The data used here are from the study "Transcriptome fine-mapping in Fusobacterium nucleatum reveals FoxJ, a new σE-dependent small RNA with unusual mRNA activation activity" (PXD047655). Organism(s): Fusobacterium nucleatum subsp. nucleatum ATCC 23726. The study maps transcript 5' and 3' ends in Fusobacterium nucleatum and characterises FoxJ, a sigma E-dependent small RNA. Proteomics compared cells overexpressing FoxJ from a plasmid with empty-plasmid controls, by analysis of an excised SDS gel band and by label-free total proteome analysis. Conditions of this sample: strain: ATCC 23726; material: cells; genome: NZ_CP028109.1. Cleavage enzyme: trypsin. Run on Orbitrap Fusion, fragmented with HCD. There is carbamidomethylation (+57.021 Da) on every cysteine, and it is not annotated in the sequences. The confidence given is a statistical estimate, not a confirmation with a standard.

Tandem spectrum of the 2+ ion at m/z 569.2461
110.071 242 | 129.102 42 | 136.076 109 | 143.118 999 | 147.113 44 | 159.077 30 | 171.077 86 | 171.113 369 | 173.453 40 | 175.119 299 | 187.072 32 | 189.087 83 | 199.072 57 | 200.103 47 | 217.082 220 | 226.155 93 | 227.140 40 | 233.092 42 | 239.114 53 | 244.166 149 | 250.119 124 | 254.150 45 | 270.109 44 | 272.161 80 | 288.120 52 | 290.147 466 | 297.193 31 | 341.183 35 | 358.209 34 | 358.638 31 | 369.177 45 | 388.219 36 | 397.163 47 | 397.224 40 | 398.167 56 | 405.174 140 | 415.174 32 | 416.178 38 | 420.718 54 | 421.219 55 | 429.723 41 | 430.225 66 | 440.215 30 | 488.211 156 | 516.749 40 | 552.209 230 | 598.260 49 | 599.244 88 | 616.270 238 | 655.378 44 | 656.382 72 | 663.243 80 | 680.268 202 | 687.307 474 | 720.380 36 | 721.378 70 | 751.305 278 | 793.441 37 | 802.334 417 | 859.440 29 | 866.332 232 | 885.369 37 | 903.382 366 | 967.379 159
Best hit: GLTDAQM(+15.99)DDR
Confidence: 0.99
Also possible: none close
Theoretical neutral mass: 1136.4768 Da | Error: +0.7 ppm | Cleavages seen: 8 of 9 | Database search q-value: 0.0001 | Protein: Acetate kinase (ackA, Q8RED7) | Location: 258-267 | Organism: Fusobacterium nucleatum | Precursor neutral mass: 1136.478 Da
Peak annotations: 143.118 a2, 159.077 int(DA-CO), 171.113 b2, 175.119 y1, 187.072 int(DA), 189.087 int(TD-CO), 199.072 int(TD-H2O), 200.103 int(AQ), 217.082 int(TD), 244.166 a3, 254.150 b3-H2O, 270.109 int(TDA-H2O), 272.161 b3, 288.120 int(TDA), 290.147 y2, 369.177 b4-H2O, 405.174 y3, 416.178 int(TDAQ), 440.215 b5-H2O, 488.211 y4-CH4SO, 552.209 y4, 616.270 y5-CH4SO, 663.243 y5-NH3, 680.268 y5, 687.307 y6-CH4SO, 751.305 y6, 802.334 y7-CH4SO, 866.332 y7, 903.382 y8-CH4SO, 967.379 y8